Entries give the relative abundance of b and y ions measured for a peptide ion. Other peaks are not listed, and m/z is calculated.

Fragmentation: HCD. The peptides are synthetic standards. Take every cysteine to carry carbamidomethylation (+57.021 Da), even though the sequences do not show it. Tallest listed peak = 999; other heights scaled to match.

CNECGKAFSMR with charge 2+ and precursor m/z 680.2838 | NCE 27
'175.12': 636 "y1"
'275.08': 308 "b2"
'393.19': 329 "y3"
'404.12': 339 "b3"
'478.73': 244 "y8++"
'540.26': 454 "y4"
'611.30': 999 "y5"
'796.41': 555 "y7"
'820.31': 330 "b7"
'956.44': 662 "y8"

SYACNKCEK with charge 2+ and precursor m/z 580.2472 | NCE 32
'147.11': 894 "y1"
'251.10': 684 "b2"
'322.14': 159 "b3"
'419.68': 330 "y6++"
'436.19': 295 "y3"
'455.20': 820 "y7++"
'536.73': 413 "y8++"
'564.28': 167 "y4"
'678.32': 334 "y5"
'838.35': 682 "y6"
'909.39': 999 "y7"
'1013.38': 80 "b8"

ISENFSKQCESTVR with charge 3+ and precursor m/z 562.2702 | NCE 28
'175.12': 57 "y1"
'201.12': 164 "b2"
'440.20': 30 "y7++"
'462.27': 60 "y4"
'504.25': 76 "y8++"
'547.77': 114 "y9++"
'591.31': 95 "y5"
'621.30': 137 "y10++"
'678.32': 280 "y11++"
'706.31': 85 "b12++"
'742.84': 490 "y12++"
'751.34': 112 "y6"
'786.36': 999 "y13++"
'879.40': 104 "y7"

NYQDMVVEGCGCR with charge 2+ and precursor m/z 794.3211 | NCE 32
'175.12': 116 "y1"
'278.11': 208 "b2"
'392.17': 87 "y3"
'406.17': 121 "b3"
'521.20': 209 "b4"
'609.22': 611 "y5"
'738.27': 629 "y6"
'837.33': 999 "y7"
'936.40': 467 "y8"
'1067.44': 399 "y9"
'1182.47': 615 "y10"
'1310.53': 298 "y11"

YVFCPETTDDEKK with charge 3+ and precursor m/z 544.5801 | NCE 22
'147.11': 2 "y1"
'263.14': 178 "b2"
'275.21': 12 "y2"
'368.18': 3 "y6++"
'404.25': 3 "y3"
'410.21': 10 "b3"
'418.70': 8 "y7++"
'519.28': 7 "y4"
'531.75': 97 "y9++"
'570.24': 14 "b4"
'611.77': 100 "y10++"
'634.30': 12 "y5"
'667.29': 10 "b5"
'685.30': 999 "y11++"
'734.83': 106 "y12++"
'735.35': 58 "y6"
'796.33': 6 "b6"
'836.40': 21 "y7"
'897.38': 2 "b7"
'965.44': 3 "y8"
'1062.49': 147 "y9"

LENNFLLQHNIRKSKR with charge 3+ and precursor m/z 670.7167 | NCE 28
'175.12': 151 "y1"
'243.13': 275 "b2"
'337.72': 15 "y5++"
'357.18': 67 "b3"
'394.27': 13 "y6++"
'451.29': 60 "y7++"
'471.22': 61 "b4"
'518.34': 14 "y4"
'519.82': 196 "y8++"
'583.85': 342 "y9++"
'618.29': 81 "b5"
'640.39': 690 "y10++"
'696.93': 964 "y11++"
'731.37': 15 "b6"
'770.47': 535 "y12++"
'810.95': 20 "b13++"
'827.49': 364 "y13++"
'844.46': 10 "b7"
'884.51': 999 "y14++"
'918.52': 46 "b15++"
'949.03': 290 "y15++"

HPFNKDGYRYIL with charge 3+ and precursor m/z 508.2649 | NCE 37
'132.10': 638 "y1"
'235.12': 435 "b2"
'558.27': 193 "b9++"
'693.36': 168 "y11++"
'727.41': 152 "y5"
'784.44': 999 "y6"
'899.46': 784 "y7"
'1027.56': 190 "y8"
'1141.60': 310 "y9"
'1288.67': 104 "y10"

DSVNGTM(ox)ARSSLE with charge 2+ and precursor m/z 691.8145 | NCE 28
'148.06': 336 "y1"
'203.07': 381 "b2"
'261.14': 302 "y2"
'302.13': 133 "b3"
'416.18': 93 "b4"
'435.21': 31 "y4"
'455.72': 29 "y8++"
'473.20': 68 "b5"
'474.71': 30 "b9++"
'484.23': 31 "y9++"
'541.25': 223 "y10++"
'561.75': 41 "b11++"
'590.78': 156 "y11++"
'591.31': 277 "y5"
'618.29': 31 "b12++"
'634.30': 48 "y12++"
'662.35': 369 "y6"
'809.38': 412 "y7"
'910.43': 277 "y8"
'948.42': 74 "b9"
'967.45': 912 "y9"
'1035.45': 66 "b10"
'1081.49': 999 "y10"
'1122.48': 196 "b11"
'1180.56': 40 "y11"
'1235.57': 52 "b12"

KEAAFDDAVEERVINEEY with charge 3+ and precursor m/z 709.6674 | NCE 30
'182.08': 999 "y1"
'258.14': 56 "b2"
'311.12': 34 "y2"
'400.22': 51 "b4"
'547.29': 58 "b5"
'662.31': 62 "b6"
'681.32': 175 "b12++"
'730.85': 235 "b13++"
'777.34': 105 "b7"
'787.40': 380 "b14++"
'844.42': 251 "b15++"
'848.38': 182 "b8"
'908.94': 386 "b16++"
'947.45': 67 "b9"
'973.46': 535 "b17++"
'1180.55': 41 "y9"

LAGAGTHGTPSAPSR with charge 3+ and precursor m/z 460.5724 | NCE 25
'175.12': 15 "y1"
'180.11': 7 "y3++"
'185.13': 174 "b2"
'242.15': 21 "b3"
'307.67': 53 "y6++"
'313.19': 10 "b4"
'359.20': 36 "y3"
'383.70': 12 "b9++"
'430.24': 13 "y4"
'455.23': 59 "y9++"
'505.75': 16 "y10++"
'517.27': 11 "y5"
'534.27': 69 "y11++"
'569.78': 44 "y12++"
'598.29': 999 "y13++"
'614.33': 108 "y6"
'633.81': 563 "y14++"
'715.37': 12 "y7"
'766.38': 24 "b9"
'772.39': 55 "y8"
'909.45': 11 "y9"

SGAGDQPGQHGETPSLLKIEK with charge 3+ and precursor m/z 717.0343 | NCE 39
'145.06': 999 "b2"
'147.11': 313 "y1"
'216.10': 329 "b3"
'273.12': 88 "b4"
'276.16': 249 "y2"
'388.15': 122 "b5"
'389.24': 306 "y3"
'464.30': 50 "y8++"
'517.33': 267 "y4"
'630.42': 117 "y5"
'676.38': 76 "y12++"
'743.50': 55 "y6"
'768.92': 35 "y14++"
'817.45': 203 "y15++"
'830.53': 76 "y7"
'927.59': 169 "y8"
'1028.64': 60 "y9"
'1214.70': 120 "y11"
'1351.76': 76 "y12"

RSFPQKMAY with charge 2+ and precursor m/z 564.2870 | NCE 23
'182.08': 112 "y1"
'244.14': 19 "b2"
'244.63': 9 "b4++"
'253.12': 164 "y2"
'308.66': 8 "b5++"
'372.71': 61 "b6++"
'384.16': 117 "y3"
'391.21': 222 "b3"
'438.23': 635 "b7++"
'473.75': 999 "b8++"
'488.26': 23 "b4"
'512.25': 88 "y4"
'616.32': 370 "b5"
'737.37': 60 "y6"
'744.42': 413 "b6"
'875.46': 132 "b7"
'884.43': 7 "y7"
'946.49': 27 "b8"
'971.47': 16 "y8"

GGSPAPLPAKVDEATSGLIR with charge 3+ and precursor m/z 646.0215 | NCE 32
'115.05': 6 "b2"
'175.12': 41 "y1"
'202.08': 44 "b3"
'288.20': 14 "y2"
'299.14': 26 "b4"
'323.70': 3 "y6++"
'370.17': 90 "b5"
'401.29': 6 "y3"
'458.31': 59 "y4"
'545.34': 103 "y5"
'580.31': 15 "b7"
'594.83': 88 "y11++"
'630.35': 31 "y12++"
'645.84': 33 "b14++"
'646.39': 172 "y6"
'678.88': 999 "y13++"
'717.43': 105 "y7"
'735.42': 88 "y14++"
'783.95': 439 "y15++"
'819.46': 135 "y16++"
'846.47': 88 "y8"
'867.99': 98 "y17++"
'876.49': 3 "b10"
'911.51': 4 "y18++"
'961.49': 159 "y9"
'1060.56': 124 "y10"
'1090.59': 6 "b12"
'1188.66': 31 "y11"
'1219.63': 2 "b13"
'1259.70': 17 "y12"
'1356.75': 76 "y13"
'1469.83': 4 "y14"

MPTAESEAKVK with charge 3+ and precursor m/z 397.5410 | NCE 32
'147.11': 999 "y1"
'223.16': 277 "y4++"
'246.18': 595 "y2"
'374.28': 300 "y3"
'431.24': 207 "y8++"
'445.31': 649 "y4"
'481.76': 202 "y9++"
'530.29': 291 "y10++"
'574.36': 255 "y5"
'661.39': 664 "y6"
'790.43': 470 "y7"
'861.47': 593 "y8"
'962.52': 427 "y9"